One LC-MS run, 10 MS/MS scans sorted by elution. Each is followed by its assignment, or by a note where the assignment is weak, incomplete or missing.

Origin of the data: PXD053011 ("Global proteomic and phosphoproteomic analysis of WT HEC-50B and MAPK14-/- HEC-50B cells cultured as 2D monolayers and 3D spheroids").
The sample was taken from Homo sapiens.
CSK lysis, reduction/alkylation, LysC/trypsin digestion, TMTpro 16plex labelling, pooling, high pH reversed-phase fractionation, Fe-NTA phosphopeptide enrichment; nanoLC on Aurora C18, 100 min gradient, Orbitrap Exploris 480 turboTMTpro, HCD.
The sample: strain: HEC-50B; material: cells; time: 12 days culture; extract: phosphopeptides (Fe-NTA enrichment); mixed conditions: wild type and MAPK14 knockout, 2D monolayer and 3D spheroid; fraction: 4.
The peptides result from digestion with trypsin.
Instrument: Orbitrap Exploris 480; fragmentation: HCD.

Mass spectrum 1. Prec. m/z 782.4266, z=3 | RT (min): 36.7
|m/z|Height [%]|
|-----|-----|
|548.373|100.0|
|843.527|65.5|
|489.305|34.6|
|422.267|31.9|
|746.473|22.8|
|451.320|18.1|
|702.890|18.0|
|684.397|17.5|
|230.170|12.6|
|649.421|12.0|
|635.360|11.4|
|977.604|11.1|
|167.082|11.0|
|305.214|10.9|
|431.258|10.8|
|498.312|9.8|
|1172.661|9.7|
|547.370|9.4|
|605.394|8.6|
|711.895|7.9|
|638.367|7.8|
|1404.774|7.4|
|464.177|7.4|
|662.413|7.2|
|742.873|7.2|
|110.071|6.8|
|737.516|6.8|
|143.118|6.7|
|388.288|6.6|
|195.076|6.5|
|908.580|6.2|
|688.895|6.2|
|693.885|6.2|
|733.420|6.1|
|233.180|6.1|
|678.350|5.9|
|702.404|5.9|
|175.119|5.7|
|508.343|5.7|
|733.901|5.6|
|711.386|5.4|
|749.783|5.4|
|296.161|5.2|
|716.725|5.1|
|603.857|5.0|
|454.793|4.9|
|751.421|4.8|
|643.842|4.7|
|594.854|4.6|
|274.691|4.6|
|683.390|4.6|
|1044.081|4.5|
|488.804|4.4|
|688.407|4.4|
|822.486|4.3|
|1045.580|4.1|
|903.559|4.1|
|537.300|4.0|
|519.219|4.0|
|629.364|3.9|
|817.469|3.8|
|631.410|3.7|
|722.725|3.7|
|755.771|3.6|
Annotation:
y1: 451.320
y2: 548.373
y2++: 274.691
y3: 649.421
y4: 746.473
y5: 843.527
y5++: 422.267
b1: 737.516
b3: 908.580
b3++: 454.793
b6++: 643.842
y3-H2O: 631.410
b4-H3PO4: 977.604
b4-H3PO4++: 489.305
b6-H3PO4++: 594.854
b7-H3PO4++: 638.367
b7-H2O++: 678.350
b8-H3PO4: 1404.774
b8-H3PO4++: 702.890
b8-H2O++: 742.873
b9-H3PO4++: 751.421
internal-PPT: 296.161
intact tag: 305.214
Assignment: [+304.2071]-K[+304.2071]GNS[+79.9663]PNSEPPTPK[+304.2071]
ID confidence: very high, 98%
Not ruled out: -
Precursor mass error: -1.3 ppm; Intensity explained: 59%; Protein's organism: Homo sapiens; Observed mass: 2344.258 Da

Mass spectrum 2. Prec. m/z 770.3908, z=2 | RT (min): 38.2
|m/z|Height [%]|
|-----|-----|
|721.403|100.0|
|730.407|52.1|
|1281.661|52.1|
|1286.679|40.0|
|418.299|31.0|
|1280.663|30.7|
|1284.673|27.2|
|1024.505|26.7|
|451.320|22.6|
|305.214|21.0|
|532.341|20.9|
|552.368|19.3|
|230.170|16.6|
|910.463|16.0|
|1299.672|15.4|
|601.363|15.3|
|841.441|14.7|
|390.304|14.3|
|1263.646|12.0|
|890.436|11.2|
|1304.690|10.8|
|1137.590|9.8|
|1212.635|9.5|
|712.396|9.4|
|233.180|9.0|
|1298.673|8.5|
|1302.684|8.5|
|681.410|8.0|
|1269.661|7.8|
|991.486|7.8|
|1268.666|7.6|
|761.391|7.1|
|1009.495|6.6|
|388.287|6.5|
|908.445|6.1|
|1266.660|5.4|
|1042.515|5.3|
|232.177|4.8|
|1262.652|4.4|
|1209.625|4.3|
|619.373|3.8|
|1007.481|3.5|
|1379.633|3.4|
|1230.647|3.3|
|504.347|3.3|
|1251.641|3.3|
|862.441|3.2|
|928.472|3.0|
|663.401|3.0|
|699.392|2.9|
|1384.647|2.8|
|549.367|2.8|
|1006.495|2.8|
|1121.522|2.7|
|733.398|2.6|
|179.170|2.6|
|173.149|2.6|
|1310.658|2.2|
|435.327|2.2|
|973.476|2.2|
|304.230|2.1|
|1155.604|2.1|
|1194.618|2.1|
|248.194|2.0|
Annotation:
y1: 451.320
y2: 552.368
y3: 681.410
y4: 841.441
b1: 418.299
b2: 532.341
y3-H2O: 663.401
y5-H3PO4: 910.463
y6-H3PO4: 1024.505
b3-H3PO4: 601.363
b5-H3PO4: 890.436
b6-H3PO4: 991.486
a1: 390.304
a2: 504.347
prec-H3PO4++: 721.403
prec-H2O++: 761.391
intact tag: 305.214
Assignment: [+304.2071]-LNS[+79.9663]C[+57.0215]ETK[+304.2071]
ID confidence: very high, 99%
Not ruled out: -
Precursor mass error: +0.6 ppm; Intensity explained: 44%; Protein's organism: Homo sapiens; Observed mass: 1538.767 Da

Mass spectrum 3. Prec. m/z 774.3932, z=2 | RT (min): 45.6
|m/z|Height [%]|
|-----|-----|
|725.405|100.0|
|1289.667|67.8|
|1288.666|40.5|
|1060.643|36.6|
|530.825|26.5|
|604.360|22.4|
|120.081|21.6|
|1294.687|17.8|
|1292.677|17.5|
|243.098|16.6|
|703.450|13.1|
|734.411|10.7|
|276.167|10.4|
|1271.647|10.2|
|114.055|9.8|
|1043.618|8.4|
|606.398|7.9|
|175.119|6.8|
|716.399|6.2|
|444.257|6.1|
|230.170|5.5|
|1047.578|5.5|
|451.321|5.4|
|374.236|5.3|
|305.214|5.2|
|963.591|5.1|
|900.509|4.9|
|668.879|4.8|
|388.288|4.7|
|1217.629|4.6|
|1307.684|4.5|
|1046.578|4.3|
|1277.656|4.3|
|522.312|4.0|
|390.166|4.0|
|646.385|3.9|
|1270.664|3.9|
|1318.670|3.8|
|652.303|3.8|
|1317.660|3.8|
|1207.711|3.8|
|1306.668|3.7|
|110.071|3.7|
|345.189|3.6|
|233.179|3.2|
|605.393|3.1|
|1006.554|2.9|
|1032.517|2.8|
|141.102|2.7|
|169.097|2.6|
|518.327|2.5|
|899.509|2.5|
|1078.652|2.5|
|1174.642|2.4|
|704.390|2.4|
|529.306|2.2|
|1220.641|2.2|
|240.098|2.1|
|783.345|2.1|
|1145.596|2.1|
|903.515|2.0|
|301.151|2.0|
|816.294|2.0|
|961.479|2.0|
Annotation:
y1: 175.119
y2: 276.167
b1: 114.055
b2: 243.098
b3: 390.166
b6: 1006.554
y3-H3PO4: 345.189
y4-H3PO4: 444.257
y6-H3PO4: 963.591
y7-H3PO4: 1060.643
y7-H3PO4++: 530.825
y8-H3PO4: 1207.711
y8-NH3: 1288.666
y8-H3PO4++: 604.360
y9-H3PO4++: 668.879
b8-H3PO4: 1174.642
prec-H3PO4++: 725.405
imm(F): 120.081
intact tag: 305.214
Assignment: [+42.0106]-AEFPSK[+304.2071]VS[+79.9663]TR
ID confidence: very high, 98%
Not ruled out: -
Precursor mass error: +0.1 ppm; Intensity explained: 54%; Protein's organism: Homo sapiens; Observed mass: 1546.772 Da

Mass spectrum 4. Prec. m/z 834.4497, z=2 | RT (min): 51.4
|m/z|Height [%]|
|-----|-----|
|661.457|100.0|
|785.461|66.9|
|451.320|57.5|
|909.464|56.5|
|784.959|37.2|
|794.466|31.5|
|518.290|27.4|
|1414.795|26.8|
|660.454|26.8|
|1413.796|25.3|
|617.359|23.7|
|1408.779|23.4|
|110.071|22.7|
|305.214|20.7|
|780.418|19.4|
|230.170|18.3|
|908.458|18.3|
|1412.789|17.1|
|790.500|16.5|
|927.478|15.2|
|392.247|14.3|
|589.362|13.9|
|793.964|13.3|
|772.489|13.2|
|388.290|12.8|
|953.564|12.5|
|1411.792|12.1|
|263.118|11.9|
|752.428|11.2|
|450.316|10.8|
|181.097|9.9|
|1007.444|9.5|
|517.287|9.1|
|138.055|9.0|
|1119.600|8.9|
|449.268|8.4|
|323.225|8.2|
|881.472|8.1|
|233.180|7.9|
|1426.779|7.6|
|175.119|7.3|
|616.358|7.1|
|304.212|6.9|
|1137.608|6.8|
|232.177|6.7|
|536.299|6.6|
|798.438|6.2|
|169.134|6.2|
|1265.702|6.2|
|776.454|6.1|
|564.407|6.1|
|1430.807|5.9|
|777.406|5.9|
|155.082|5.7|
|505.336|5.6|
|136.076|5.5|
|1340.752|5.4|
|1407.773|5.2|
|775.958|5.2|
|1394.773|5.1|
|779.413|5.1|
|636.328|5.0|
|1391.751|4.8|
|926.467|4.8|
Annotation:
y1: 451.320
y2: 564.407
y3: 661.457
y4: 790.500
y5: 953.564
b1: 392.247
b2: 449.268
b6: 1007.444
y4-H2O: 772.489
b3-H3PO4: 518.290
b4-H3PO4: 617.359
b5-H3PO4: 780.418
b6-H3PO4: 909.464
b8-H3PO4: 1119.600
prec-H3PO4++: 785.461
imm(Y): 136.076
intact tag: 305.214
Assignment: [+304.2071]-SGS[+79.9663]VYEPLK[+304.2071]
ID confidence: very high, 99%
Not ruled out: -
Precursor mass error: +1.2 ppm; Intensity explained: 46%; Protein's organism: Homo sapiens; Observed mass: 1666.885 Da

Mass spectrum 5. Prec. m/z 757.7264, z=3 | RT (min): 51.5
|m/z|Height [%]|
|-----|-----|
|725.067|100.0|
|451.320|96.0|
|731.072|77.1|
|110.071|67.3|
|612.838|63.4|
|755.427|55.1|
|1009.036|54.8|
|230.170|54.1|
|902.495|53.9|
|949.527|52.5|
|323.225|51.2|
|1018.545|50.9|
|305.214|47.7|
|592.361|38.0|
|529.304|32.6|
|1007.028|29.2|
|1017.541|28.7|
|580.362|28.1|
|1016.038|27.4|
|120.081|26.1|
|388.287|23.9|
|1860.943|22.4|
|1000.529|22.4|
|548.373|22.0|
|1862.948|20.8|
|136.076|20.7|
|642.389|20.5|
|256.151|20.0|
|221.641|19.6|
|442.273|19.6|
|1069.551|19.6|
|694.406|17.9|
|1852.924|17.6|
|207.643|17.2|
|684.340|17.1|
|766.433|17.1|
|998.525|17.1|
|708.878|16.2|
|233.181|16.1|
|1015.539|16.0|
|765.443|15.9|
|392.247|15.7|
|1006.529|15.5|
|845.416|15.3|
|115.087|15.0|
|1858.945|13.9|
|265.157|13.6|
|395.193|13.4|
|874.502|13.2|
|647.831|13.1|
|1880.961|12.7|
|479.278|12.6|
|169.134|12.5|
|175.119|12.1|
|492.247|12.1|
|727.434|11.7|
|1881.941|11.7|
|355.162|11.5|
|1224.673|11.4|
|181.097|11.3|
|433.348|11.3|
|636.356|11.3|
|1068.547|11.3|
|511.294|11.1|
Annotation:
y1: 451.320
y2: 580.362
y3: 694.406
y4: 765.443
y6: 949.527
b1: 392.247
b2: 479.278
b3: 592.361
b4: 755.427
b5: 902.495
y7-H3PO4: 1018.545
y9-H3PO4++: 636.356
b8-H3PO4: 1224.673
b8-H3PO4++: 612.838
a4: 727.434
a5: 874.502
prec-H3PO4+++: 725.067
imm(F): 120.081
imm(Y): 136.076
intact tag: 305.214
Assignment: [+304.2071]-SSLYFPRS[+79.9663]PSANEK[+304.2071]
ID confidence: very high, 99%
Not ruled out: -
Precursor mass error: -0.9 ppm; Intensity explained: 43%; Protein's organism: Homo sapiens; Observed mass: 2270.157 Da

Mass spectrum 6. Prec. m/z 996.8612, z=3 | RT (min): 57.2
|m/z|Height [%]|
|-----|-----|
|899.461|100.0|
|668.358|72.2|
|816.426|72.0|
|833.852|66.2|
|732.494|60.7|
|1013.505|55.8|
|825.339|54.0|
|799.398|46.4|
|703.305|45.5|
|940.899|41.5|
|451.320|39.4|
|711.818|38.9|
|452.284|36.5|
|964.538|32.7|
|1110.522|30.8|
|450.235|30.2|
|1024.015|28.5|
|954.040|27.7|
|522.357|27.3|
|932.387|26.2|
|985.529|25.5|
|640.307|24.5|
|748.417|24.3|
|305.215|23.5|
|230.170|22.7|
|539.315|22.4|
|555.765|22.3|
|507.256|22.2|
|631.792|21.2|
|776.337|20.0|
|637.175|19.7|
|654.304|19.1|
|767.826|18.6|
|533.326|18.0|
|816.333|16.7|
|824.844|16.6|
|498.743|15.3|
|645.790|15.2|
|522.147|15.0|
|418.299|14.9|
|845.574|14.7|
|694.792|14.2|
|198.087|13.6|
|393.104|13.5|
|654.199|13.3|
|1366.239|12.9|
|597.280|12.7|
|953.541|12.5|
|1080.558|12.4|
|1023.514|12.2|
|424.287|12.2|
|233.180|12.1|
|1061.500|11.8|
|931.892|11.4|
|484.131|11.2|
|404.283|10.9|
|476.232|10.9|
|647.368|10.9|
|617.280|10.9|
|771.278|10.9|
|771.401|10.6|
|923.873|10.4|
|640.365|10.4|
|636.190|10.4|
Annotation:
y1: 451.320
y2: 522.357
y4: 732.494
y5: 845.574
y15++: 953.541
b1: 418.299
b2: 533.326
b3: 647.368
b4: 748.417
b7-H3PO4: 985.529
b17-H3PO4++: 1023.514
intact tag: 305.215
y15++ iso1: 954.040
b17-H3PO4++ iso1: 1024.015
Assignment: [+304.2071]-LDNTPAS[+79.9663]PPRSPAEPNDIPIAK[+304.2071]
ID confidence: moderate, 80%
Not ruled out: [+304.2071]-LDNT[+79.9663]PASPPRSPAEPNDIPIAK[+304.2071] - very low, 5%
Localization is not certain.
Protein's organism: Homo sapiens; Observed mass: 2987.562 Da

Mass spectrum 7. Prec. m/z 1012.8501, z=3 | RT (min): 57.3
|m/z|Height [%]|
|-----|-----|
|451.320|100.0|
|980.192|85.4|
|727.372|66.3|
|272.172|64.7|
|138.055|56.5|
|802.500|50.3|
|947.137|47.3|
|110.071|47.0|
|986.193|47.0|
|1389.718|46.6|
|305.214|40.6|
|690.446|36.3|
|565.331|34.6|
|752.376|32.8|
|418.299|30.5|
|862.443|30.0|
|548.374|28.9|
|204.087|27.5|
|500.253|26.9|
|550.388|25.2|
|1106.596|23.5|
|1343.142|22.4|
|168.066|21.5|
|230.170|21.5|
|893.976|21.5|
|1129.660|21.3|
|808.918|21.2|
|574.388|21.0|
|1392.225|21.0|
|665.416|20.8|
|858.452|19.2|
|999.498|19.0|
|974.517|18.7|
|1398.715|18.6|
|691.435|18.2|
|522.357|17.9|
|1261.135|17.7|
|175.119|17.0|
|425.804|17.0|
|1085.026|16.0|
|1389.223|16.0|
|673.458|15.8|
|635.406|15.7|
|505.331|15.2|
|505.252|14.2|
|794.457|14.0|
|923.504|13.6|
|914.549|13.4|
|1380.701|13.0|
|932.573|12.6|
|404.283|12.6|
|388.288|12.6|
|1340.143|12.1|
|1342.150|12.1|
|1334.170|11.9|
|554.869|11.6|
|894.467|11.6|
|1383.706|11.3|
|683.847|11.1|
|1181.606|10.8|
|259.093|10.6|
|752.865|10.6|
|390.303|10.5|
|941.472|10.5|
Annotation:
y1: 175.119
y2: 272.172
y6: 727.372
b1: 418.299
b2: 505.331
b4: 691.435
b6: 932.573
y25-H3PO4++: 1261.135
b20-H3PO4++: 1106.596
a1: 390.303
prec-H3PO4+++: 980.192
intact tag: 305.214
Assignment: [+304.2071]-ISVSLQEEASGGSLAAPART[+79.9663]PTQEPR
ID confidence: moderate, 75%
Not ruled out: [+304.2071]-ISVSLQEEAS[+79.9663]GGSLAAPARTPTQEPR - very low, 5%; [+304.2071]-ISVSLQEEASGGS[+79.9663]LAAPARTPTQEPR - very low, 5%
Localization is not certain.
Protein's organism: Homo sapiens; Observed mass: 3035.528 Da

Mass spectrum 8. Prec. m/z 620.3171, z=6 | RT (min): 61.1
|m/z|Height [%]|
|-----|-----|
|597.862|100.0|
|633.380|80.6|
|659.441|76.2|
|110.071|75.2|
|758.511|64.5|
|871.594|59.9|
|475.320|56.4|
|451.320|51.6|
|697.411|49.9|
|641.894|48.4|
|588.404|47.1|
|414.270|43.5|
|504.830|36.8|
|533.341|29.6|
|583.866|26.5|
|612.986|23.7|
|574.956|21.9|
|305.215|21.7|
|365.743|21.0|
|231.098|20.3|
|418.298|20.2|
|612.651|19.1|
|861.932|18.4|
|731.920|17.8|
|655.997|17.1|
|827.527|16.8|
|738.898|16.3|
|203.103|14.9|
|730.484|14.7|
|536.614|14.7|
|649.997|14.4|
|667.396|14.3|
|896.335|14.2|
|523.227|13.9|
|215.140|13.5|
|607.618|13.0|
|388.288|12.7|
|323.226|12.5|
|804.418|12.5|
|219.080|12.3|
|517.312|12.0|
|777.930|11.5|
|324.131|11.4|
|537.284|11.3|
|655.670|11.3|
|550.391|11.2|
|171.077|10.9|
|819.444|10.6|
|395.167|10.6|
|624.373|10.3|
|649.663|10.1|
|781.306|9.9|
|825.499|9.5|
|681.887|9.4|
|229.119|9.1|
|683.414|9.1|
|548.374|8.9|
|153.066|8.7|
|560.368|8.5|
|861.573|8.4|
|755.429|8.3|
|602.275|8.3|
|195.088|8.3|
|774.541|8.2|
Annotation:
y1: 451.320
y2: 550.391
b1: 418.298
b2: 475.320
b3: 588.404
b4: 659.441
b5: 758.511
b6: 871.594
b7++: 504.830
b8++: 533.341
b9++: 597.862
b10++: 633.380
y5-CH4SO: 827.527
b10-H2O++: 624.373
b13-NH3++: 819.444
internal-HG: 195.088
internal-TE-CO: 203.103
internal-LD: 229.119
internal-TE: 231.098
internal-HGE: 324.131
internal-HGEA: 395.167
imm(H): 110.071
intact tag: 305.215
Assignment: [+304.2071]-LGLAVIHGEAQC[+57.0215]TELDM[+15.9949]DDGRHSPPM[+15.9949]VK[+304.2071]
ID confidence: very high, 98%
Not ruled out: -
Precursor mass error: -0.8 ppm; Intensity explained: 56%; Protein's organism: Homo sapiens; Observed mass: 3715.859 Da

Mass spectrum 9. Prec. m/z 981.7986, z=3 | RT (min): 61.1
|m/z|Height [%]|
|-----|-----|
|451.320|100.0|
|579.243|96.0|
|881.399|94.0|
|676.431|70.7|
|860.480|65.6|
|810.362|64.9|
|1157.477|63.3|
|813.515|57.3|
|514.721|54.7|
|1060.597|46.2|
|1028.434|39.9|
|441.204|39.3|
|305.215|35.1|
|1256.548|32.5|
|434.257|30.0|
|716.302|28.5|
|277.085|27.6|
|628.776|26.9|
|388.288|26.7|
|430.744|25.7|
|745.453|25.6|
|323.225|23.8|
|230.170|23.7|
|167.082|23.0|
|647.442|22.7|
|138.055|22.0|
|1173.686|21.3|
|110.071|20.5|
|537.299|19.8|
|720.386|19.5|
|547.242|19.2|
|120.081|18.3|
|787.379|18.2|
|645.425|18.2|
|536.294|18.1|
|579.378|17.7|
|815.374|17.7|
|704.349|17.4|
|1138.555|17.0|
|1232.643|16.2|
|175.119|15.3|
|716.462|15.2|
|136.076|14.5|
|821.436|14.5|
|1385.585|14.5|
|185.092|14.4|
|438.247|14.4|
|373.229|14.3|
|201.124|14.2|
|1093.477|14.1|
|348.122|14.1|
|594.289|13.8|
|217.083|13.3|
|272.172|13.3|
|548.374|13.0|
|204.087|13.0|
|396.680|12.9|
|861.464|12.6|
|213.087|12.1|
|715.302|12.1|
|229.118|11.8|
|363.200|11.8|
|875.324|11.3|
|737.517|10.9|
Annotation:
y1: 451.320
y2: 579.378
y3: 676.431
b1: 434.257
b2: 594.289
b4: 810.362
b5: 881.399
b6: 1028.434
b7: 1157.477
b8: 1256.548
b9: 1385.585
y4-H3PO4: 745.453
y4-H3PO4++: 373.229
y5-H3PO4: 860.480
y5-H3PO4++: 430.744
y7-H3PO4: 1060.597
y8-H3PO4: 1173.686
b7-CH4SO: 1093.477
internal-IS: 201.124
internal-SE: 217.083
internal-EV: 229.118
internal-M[+15.9949]E: 277.085
internal-EAM[+15.9949]: 348.122
intact tag: 305.215
Assignment: [+304.2071]-EC[+57.0215]SEAM[+15.9949]EVETSVISIDS[+79.9663]PQK[+304.2071]
ID confidence: very high, 99%
Not ruled out: -
Precursor mass error: -1.6 ppm; Intensity explained: 50%; Protein's organism: Homo sapiens; Observed mass: 2942.374 Da

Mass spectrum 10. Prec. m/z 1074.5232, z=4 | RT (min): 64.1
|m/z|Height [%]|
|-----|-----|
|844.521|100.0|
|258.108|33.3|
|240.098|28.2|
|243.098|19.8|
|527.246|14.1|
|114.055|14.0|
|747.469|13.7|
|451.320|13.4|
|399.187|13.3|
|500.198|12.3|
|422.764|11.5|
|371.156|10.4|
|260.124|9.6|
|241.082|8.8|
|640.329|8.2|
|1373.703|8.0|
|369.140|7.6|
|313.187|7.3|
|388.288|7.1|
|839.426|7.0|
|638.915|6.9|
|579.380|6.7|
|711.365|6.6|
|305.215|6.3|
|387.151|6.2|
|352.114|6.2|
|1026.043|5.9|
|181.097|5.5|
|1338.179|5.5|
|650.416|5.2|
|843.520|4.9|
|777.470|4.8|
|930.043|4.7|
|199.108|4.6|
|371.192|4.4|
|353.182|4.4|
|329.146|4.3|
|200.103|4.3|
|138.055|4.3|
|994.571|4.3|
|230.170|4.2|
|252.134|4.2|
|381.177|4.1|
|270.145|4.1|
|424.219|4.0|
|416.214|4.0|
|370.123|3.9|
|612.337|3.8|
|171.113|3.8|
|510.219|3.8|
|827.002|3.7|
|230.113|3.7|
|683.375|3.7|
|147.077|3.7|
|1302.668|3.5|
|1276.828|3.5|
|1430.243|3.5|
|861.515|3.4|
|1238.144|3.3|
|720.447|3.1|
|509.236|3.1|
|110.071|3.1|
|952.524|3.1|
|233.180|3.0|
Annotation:
y1: 451.320
y2: 579.380
y3: 650.416
y4: 747.469
y5: 844.521
y5++: 422.764
y6: 1276.828
y6++: 638.915
y7++: 720.447
y8++: 777.470
y9++: 827.002
b1: 114.055
b2: 243.098
b3: 371.156
b4: 500.198
y10-H3PO4++: 861.515
y11-H3PO4++: 930.043
y12-H3PO4++: 994.571
y16-H3PO4++: 1238.144
y17-H3PO4++: 1302.668
y18-H3PO4++: 1338.179
y19-H3PO4++: 1373.703
y20-H3PO4++: 1430.243
internal-PT-CO: 171.113
internal-PT-H2O: 181.097
internal-PT: 199.108
internal-AQ: 200.103
internal-EQ-CO: 230.113
internal-EQ-H2O: 240.098
internal-PTA-H2O: 252.134
internal-EQ: 258.108
internal-PTA: 270.145
internal-QLA: 313.187
internal-AEQ: 329.146
internal-EQL-H2O: 353.182
internal-EQE-H2O: 369.140
internal-EQL: 371.192
internal-EQE: 387.151
internal-EPTA: 399.187
internal-PTAEQ: 527.246
internal-PTAEQL: 640.329
imm(H): 110.071
intact tag: 305.215
Assignment: [+42.0106]-AEQEPTAEQLAQIAAENEEDEHS[+79.9663]VNYK[+304.2071]PPAQK[+304.2071]
ID confidence: very high, 99%
Not ruled out: -
Precursor mass error: +1.7 ppm; Intensity explained: 81%; Protein's organism: Homo sapiens; Observed mass: 4294.064 Da